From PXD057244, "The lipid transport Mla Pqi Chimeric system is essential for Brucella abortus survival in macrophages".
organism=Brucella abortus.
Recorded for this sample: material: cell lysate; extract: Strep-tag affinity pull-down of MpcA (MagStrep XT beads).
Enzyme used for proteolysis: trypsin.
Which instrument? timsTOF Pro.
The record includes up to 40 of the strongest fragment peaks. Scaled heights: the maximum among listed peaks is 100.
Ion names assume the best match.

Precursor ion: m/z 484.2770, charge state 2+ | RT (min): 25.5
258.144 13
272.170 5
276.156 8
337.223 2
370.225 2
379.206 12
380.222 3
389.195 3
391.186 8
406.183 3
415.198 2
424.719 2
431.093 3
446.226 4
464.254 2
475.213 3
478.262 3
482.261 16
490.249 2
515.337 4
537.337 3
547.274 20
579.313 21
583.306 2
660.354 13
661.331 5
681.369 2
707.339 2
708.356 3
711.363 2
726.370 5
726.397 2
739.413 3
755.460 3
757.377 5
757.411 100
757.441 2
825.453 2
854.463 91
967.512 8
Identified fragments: y2-H2O+ (258.144); y2+ (276.156); y7++ (379.206); y3+ (391.186); internal-PLGVD (482.261); y4+ (490.249); y5+ (547.274); internal-PPLGVD (579.313); y6+ (660.354); y7-H2O+ (739.413); y7+ (757.411); y8+ (854.463)
Match: IPPLGVDEK, probability 0.99
Modifications: none | Chemical formula: C44H74N10O14 | Theoretical neutral mass: 966.5386 Da | Bond coverage: 7 of 8 | Taxon: Brucella abortus | Precursor neutral mass: 966.539 Da